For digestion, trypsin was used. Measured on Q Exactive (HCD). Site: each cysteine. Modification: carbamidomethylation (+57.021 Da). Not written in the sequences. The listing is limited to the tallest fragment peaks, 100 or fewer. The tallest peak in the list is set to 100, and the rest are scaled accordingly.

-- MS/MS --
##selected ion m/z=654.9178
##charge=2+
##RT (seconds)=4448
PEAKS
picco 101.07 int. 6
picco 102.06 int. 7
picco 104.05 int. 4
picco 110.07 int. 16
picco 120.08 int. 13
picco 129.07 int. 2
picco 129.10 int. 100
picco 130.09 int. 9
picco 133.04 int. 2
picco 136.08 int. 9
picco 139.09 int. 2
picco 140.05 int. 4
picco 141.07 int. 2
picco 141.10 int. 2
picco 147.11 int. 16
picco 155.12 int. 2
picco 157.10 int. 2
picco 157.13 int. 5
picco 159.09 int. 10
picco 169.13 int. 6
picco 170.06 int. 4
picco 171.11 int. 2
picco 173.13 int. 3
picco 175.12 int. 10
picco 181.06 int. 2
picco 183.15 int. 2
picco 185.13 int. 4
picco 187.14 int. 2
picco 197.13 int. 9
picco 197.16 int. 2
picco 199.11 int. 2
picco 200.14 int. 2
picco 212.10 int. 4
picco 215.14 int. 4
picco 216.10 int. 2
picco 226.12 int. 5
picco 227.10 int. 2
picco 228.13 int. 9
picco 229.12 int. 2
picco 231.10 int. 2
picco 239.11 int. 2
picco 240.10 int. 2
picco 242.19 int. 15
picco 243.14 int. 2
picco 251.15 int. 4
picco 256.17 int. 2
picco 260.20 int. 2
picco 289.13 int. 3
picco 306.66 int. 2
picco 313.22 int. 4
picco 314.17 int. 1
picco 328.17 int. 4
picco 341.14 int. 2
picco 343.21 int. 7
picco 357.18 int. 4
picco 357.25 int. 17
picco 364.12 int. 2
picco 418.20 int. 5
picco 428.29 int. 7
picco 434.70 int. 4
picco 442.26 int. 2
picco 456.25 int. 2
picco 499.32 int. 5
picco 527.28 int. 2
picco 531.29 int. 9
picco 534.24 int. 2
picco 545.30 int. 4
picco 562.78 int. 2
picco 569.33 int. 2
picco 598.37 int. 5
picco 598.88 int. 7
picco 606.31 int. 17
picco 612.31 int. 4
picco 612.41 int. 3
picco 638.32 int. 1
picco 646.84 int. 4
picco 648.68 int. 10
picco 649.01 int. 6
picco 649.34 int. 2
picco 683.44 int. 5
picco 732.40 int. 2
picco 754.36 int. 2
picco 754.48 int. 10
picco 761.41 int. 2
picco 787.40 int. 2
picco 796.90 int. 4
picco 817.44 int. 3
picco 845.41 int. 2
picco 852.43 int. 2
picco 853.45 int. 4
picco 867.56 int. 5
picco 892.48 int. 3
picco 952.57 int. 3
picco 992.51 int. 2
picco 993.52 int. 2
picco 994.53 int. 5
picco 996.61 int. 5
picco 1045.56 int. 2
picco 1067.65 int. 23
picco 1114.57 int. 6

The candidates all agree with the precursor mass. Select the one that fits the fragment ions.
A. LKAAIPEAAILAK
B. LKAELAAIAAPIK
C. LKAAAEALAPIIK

B, which is LKAELAAIAAPIK.

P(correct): 0.99
Ions assigned:
| m/z | ion |
|---|---|
| 147.11 | y1 |
| 260.20 | y2 |
| 357.25 | y3 |
| 428.29 | y4 |
| 499.32 | y5 |
| 612.41 | y6 |
| 683.44 | y7 |
| 754.48 | y8 |
| 867.56 | y9 |
| 996.61 | y10 |
| 1067.65 | y11 |
| 598.37 | y12++ |
| 242.19 | b2 |
| 313.22 | b3 |
| 442.26 | b4 |
| 952.57 | b10 |
| 129.10 | y1-H2O |
| 130.09 | y1-NH3 |
| 256.17 | int. LAA |
| 314.17 | int. AEL |
| 102.06 | immonium E |
| 598.88 | y12++ isotope |